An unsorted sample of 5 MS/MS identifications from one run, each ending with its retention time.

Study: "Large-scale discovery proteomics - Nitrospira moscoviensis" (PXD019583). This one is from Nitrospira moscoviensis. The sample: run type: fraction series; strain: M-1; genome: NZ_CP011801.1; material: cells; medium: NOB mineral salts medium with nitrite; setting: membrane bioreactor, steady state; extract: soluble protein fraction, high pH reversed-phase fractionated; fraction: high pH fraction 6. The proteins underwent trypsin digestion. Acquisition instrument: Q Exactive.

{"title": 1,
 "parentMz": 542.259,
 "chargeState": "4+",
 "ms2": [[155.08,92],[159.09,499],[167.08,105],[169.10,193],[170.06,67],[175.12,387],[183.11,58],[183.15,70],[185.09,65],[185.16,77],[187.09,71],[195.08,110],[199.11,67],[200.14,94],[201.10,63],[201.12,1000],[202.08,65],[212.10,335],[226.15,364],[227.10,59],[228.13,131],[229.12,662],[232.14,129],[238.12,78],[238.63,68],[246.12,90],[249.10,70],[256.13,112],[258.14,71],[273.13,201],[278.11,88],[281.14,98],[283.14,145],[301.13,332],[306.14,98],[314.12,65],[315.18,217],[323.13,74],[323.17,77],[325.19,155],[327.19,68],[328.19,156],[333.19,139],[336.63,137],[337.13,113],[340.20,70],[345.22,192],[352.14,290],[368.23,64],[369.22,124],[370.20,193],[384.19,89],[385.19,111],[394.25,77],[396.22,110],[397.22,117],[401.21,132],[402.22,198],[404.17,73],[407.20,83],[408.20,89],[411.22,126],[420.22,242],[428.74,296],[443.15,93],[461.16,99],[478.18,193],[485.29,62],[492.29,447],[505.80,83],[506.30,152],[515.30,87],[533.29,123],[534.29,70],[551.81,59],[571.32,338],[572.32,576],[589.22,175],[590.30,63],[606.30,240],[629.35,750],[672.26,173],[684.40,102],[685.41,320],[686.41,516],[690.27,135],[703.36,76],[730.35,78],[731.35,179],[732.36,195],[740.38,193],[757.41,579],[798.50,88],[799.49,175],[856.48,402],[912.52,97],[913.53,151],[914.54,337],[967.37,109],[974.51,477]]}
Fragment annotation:
  333.19 y(2) +WK
  420.22 y(3) +S
  606.30 y(4) +W
  974.51 y(8)
  551.81 y(9)^2 +K
  301.13 b(2) +HY
  461.16 b(3) +C(+57.02)
  589.22 b(4) +Q
  690.27 b(5) +T
  967.37 b(7) +YN
  402.22 y(3)-H2O
  443.15 b(3)-H2O
  672.26 b(5)-H2O
  336.63 b(5)-H2O^2
  337.13 b(5)-NH3^2
  273.13 a(2)
  159.09 W immonium
Peptide: HYC(+57.02)QTYNPKPGTLWSWK
Confidence in the match: almost certain, 99%
Other possibilities: none in contention
RT: 56.8 min

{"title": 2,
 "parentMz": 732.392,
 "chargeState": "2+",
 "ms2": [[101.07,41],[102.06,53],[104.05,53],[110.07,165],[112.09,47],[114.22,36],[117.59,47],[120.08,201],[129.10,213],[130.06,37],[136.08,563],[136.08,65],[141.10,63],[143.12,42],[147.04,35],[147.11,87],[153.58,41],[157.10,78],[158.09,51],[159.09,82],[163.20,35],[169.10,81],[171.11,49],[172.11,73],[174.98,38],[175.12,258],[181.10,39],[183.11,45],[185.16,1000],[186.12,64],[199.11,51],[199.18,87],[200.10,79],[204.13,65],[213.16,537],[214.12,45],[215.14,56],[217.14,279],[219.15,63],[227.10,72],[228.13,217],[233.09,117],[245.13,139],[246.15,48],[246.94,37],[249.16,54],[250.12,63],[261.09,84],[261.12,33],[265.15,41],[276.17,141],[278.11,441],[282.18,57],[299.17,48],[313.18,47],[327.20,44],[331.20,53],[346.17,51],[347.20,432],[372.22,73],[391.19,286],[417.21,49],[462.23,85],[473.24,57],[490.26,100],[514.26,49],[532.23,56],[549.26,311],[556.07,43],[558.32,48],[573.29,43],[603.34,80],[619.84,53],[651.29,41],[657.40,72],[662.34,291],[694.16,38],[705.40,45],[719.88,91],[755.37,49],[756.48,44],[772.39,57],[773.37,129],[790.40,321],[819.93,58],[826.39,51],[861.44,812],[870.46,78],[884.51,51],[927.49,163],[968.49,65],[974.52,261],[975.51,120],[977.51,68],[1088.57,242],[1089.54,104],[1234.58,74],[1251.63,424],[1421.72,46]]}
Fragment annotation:
  175.12 y(1) +R
  246.15 y(2) +A
  347.20 y(3) +T
  462.23 y(4) +D
  549.26 y(5) +S
  662.34 y(6) +L
  790.40 y(7) +Q
  861.44 y(8) +A
  974.52 y(9) +L
  1088.57 y(10) +N
  1251.63 y(11) +Y
  213.16 b(2) +VI
  490.26 b(4) +YN
  603.34 b(5) +L
  158.09 y(1)-NH3
  772.39 y(7)-H2O
  773.37 y(7)-NH3
  473.24 b(4)-NH3
  185.16 a(2)
  200.10 internal-AQ
  228.13 internal-NL
  250.12 internal-YN-CO
  278.11 internal-YN
  299.17 internal-NLA
  313.18 internal-LAQ
  391.19 internal-IYN
  101.07 Q immonium
  112.09 R-NH3 immonium
  136.08 Y immonium
Peptide: VIYNLAQLSDTAR
Confidence in the match: almost certain, 99%
Other possibilities: none in contention
RT: 65.0 min

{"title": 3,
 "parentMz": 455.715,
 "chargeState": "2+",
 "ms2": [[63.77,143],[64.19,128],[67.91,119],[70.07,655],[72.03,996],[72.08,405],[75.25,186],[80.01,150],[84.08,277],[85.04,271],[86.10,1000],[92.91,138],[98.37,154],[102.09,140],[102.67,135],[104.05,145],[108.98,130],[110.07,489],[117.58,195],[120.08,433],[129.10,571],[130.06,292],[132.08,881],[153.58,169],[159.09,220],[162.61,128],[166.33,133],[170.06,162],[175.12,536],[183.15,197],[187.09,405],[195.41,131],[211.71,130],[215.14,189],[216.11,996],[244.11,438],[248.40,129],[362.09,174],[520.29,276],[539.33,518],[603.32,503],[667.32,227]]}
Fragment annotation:
  175.12 y(1) +R
  520.29 y(4) +VM(+15.99)V
  667.32 y(5) +M(+15.99)
  244.11 b(2) +GW
  216.11 a(2)
  72.08 V immonium
  104.05 M immonium
  159.09 W immonium
Peptide: GWM(+15.99)VM(+15.99)VR
Confidence in the match: almost certain, 98%
Other possibilities: none in contention
RT: 34.7 min

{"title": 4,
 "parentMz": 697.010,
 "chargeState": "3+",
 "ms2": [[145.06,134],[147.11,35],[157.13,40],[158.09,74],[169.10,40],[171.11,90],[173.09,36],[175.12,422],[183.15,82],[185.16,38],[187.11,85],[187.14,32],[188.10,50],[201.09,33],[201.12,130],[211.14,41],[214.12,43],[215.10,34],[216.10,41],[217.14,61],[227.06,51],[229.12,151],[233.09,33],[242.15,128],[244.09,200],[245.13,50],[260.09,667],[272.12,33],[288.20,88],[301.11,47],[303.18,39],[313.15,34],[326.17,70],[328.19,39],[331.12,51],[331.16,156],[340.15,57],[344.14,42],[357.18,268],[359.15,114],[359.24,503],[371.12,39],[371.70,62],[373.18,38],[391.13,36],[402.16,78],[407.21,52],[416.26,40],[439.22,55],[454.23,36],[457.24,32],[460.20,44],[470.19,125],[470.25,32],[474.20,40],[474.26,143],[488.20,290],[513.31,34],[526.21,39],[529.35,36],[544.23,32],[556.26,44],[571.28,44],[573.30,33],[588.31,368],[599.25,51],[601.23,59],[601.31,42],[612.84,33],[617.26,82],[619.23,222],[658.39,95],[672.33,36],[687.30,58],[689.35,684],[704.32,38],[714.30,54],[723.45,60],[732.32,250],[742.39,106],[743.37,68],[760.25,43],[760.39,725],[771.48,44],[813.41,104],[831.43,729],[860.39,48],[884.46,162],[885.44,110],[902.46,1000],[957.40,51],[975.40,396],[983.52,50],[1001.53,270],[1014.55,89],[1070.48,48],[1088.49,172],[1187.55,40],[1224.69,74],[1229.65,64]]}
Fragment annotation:
  175.12 y(1) +R
  288.20 y(2) +L
  359.24 y(3) +A
  474.26 y(4) +D
  588.31 y(5) +N
  689.35 y(6) +T
  760.39 y(7) +A
  831.43 y(8) +A
  902.46 y(9) +A
  1001.53 y(10) +V
  1229.65 y(12) +DL
  145.06 b(2) +SG
  260.09 b(3) +D
  359.15 b(4) +V
  488.20 b(5) +E
  619.23 b(6) +M
  732.32 b(7) +L
  975.40 b(9) +QD
  1088.49 b(10) +L
  1187.55 b(11) +V
  158.09 y(1)-NH3
  457.24 y(4)-NH3
  571.28 y(5)-NH3
  672.33 y(6)-NH3
  742.39 y(7)-H2O
  371.70 y(7)-H2O^2
  813.41 y(8)-H2O
  407.21 y(8)-H2O^2
  884.46 y(9)-H2O
  885.44 y(9)-NH3
  983.52 y(10)-H2O
  470.19 b(5)-H2O
  601.23 b(6)-H2O
  714.30 b(7)-H2O
  957.40 b(9)-H2O
  1070.48 b(10)-H2O
  331.16 a(4)
  460.20 a(5)
  704.32 a(7)
  171.11 internal-VA
  173.09 internal-AT
  187.11 internal-DV-CO
  188.10 internal-TN-CO
  201.12 internal-VE-CO
  214.12 internal-AAA
  215.10 internal-DV
  216.10 internal-TN
  217.14 internal-ML-CO
  229.12 internal-VE
  242.15 internal-LQ
  244.09 internal-QD
  245.13 internal-ML
  272.12 internal-GDV
  301.11 internal-NDA
  328.19 internal-DLV
  331.12 internal-TND
  344.14 internal-DVE
  357.18 internal-LQD
  402.16 internal-ATND
Peptide: SGDVEMLQDLVAAATNDALR
Confidence in the match: almost certain, 99%
Other possibilities: none in contention
RT: 104.6 min

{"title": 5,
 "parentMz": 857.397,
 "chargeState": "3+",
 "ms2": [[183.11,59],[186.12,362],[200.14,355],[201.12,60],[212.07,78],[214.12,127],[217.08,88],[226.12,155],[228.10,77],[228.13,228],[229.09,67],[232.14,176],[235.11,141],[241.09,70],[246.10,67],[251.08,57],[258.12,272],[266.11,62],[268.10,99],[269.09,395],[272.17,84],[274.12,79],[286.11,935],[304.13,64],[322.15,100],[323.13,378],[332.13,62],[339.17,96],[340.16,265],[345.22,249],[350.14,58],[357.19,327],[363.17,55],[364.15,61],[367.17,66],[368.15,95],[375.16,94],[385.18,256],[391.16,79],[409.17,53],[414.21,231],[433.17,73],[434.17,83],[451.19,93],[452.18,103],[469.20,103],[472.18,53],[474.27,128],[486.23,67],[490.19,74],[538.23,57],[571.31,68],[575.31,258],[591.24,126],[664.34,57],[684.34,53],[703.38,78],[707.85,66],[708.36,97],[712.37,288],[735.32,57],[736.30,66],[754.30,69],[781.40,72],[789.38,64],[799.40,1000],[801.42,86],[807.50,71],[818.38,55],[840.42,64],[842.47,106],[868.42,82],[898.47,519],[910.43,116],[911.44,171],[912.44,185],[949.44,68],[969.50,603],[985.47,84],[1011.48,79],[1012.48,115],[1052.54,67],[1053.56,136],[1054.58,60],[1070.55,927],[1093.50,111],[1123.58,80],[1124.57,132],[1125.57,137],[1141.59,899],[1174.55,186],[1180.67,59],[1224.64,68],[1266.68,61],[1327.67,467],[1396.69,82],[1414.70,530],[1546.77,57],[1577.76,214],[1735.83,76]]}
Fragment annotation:
  232.14 y(2) +GR
  345.22 y(3) +L
  474.27 y(4) +E
  575.31 y(5) +T
  712.37 y(6) +H
  799.40 y(7) +S
  898.47 y(8) +V
  969.50 y(9) +A
  1070.55 y(10) +T
  1141.59 y(11) +A
  1327.67 y(12) +W
  664.34 y(12)^2
  1414.70 y(13) +S
  707.85 y(13)^2
  1577.76 y(14) +Y
  789.38 y(14)^2
  1735.83 y(16) +GT
  868.42 y(16)^2
  985.47 y(18)^2 +FS
  1093.50 y(20)^2 +TD
  286.11 b(3) +GNN
  385.18 b(4) +V
  486.23 b(5) +T
  781.40 y(7)-H2O
  1052.54 y(10)-H2O
  1123.58 y(11)-H2O
  1124.57 y(11)-NH3
  1396.69 y(13)-H2O
  268.10 b(3)-H2O
  269.09 b(3)-NH3
  367.17 b(4)-H2O
  368.15 b(4)-NH3
  469.20 b(5)-NH3
  258.12 a(3)
  357.19 a(4)
  183.11 internal-VT-H2O
  186.12 internal-NV-CO
  201.12 internal-VT
  214.12 internal-NV
  217.08 internal-TD
  229.09 internal-NN
  235.11 internal-FS
  274.12 internal-SW
  364.15 internal-TDF
  409.17 internal-SGTY
  538.23 internal-TYSW
  708.36 y(13)^2 iso1
  1125.57 y(11)-NH3 iso1
Peptide: GNNVTDFSGTYSWATAVSHTELGR
Confidence in the match: almost certain, 99%
Other possibilities: none in contention
RT: 86.8 min